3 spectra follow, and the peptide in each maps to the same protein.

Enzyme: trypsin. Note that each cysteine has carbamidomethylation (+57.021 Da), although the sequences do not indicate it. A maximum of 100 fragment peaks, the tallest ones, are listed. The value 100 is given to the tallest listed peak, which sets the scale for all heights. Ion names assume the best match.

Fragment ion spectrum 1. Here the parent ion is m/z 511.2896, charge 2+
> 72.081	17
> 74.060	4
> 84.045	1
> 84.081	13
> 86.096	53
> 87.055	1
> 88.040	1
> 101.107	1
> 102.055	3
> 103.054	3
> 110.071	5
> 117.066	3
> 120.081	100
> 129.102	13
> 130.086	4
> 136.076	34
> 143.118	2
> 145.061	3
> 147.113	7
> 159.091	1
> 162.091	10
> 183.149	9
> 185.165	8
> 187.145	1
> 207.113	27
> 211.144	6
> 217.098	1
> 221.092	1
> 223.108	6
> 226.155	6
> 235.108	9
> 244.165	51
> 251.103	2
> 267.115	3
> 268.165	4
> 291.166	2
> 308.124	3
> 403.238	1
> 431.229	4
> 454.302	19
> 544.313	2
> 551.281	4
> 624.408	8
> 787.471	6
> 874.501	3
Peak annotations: 147.113 -> y(1) +K, 244.165 -> y(2) +P, 454.302 -> y(4) +PI, 624.408 -> y(6) +GI, 787.471 -> y(7) +Y, 874.501 -> y(8) +S, 235.108 -> b(2) +FS, 129.102 -> y(1)-18, 130.086 -> y(1)-17, 226.155 -> y(2)-18, 217.098 -> b(2)-18, 207.113 -> a(2), 183.149 -> IP-28 internal, 211.144 -> IP internal, 221.092 -> YG internal, 223.108 -> SY-28 internal, 251.103 -> SY internal, 268.165 -> GIP internal, 308.124 -> SYG internal, 431.229 -> YGIP internal, 84.081 -> immonium K-17, 86.096 -> immonium L/I, 101.107 -> immonium K, 120.081 -> immonium F, 136.076 -> immonium Y
Possible peptides:
1) FSYGIPIPK	0.99

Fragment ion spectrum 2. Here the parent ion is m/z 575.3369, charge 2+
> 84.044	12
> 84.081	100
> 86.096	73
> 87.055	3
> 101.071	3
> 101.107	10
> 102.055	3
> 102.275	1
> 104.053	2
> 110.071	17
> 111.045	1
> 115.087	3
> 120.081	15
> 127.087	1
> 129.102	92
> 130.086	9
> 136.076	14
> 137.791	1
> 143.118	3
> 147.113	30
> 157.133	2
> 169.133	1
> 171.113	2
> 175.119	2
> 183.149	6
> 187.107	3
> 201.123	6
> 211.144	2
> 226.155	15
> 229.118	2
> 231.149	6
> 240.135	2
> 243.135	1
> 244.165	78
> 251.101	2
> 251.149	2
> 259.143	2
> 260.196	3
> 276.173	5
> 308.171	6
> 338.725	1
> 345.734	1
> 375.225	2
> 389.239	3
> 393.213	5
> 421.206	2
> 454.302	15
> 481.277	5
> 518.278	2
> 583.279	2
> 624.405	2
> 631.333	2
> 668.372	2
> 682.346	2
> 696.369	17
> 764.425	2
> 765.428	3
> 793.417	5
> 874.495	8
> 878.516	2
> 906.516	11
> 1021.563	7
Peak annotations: 147.113 -> y(1) +K, 244.165 -> y(2) +P, 454.302 -> y(4) +PI, 624.405 -> y(6) +GI, 874.495 -> y(8) +SY, 1021.563 -> y(9) +F, 276.173 -> b(2) +KF, 583.279 -> b(5) +SYG, 696.369 -> b(6) +I, 793.417 -> b(7) +P, 906.516 -> b(8) +I, 129.102 -> y(1)-18, 130.086 -> y(1)-17, 226.155 -> y(2)-18, 259.143 -> b(2)-17, 101.107 -> a(1), 668.372 -> a(6), 765.428 -> a(7), 878.516 -> a(8), 143.118 -> GI-28 internal, 171.113 -> GI internal, 183.149 -> IP-28 internal, 211.144 -> IP internal, 251.101 -> SY internal, 421.206 -> SYGI internal, 84.081 -> immonium K-17, 86.096 -> immonium L/I, 120.081 -> immonium F, 136.076 -> immonium Y
Possible peptides:
1) KFSYGIPIPK	0.99

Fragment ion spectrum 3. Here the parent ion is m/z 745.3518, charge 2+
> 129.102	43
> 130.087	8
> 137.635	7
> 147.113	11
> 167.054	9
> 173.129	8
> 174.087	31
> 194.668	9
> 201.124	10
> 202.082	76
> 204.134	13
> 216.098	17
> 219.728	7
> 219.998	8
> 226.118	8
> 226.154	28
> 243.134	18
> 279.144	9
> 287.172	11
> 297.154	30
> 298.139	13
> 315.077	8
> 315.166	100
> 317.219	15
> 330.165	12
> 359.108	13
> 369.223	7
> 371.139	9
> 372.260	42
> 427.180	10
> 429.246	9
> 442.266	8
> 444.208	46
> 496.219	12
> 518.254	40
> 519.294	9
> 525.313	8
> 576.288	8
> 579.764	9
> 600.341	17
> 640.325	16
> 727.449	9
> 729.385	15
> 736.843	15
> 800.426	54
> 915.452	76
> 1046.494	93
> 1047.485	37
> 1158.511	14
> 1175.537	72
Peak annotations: 147.113 -> y(1) +K, 372.260 -> y(3) +PK, 600.341 -> y(5) +NN, 729.385 -> y(6) +E, 800.426 -> y(7) +A, 915.452 -> y(8) +D, 1046.494 -> y(9) +M, 1175.537 -> y(10) +E, 202.082 -> b(2) +NS, 315.166 -> b(3) +L, 444.208 -> b(4) +E, 129.102 -> y(1)-18, 130.087 -> y(1)-17, 1158.511 -> y(10)-17, 297.154 -> b(3)-18, 298.139 -> b(3)-17, 427.180 -> b(4)-17, 174.087 -> a(2), 287.172 -> a(3), 736.843 -> prec-17^2, 173.129 -> SL-28 internal, 201.124 -> SL internal, 226.154 -> PK internal, 243.134 -> LE internal, 330.165 -> SLE internal
Possible peptides:
1) NSLEMDAENNPKK	0.99

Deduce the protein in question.
Signal peptidase I (lepB, O25300, Helicobacter pylori).

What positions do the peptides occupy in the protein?
KFSYGIPIPK (53-62), FSYGIPIPK (54-62), NSLEMDAENNPKK (251-263).

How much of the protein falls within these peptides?
Sequence coverage is 8% (23 of 290 residues).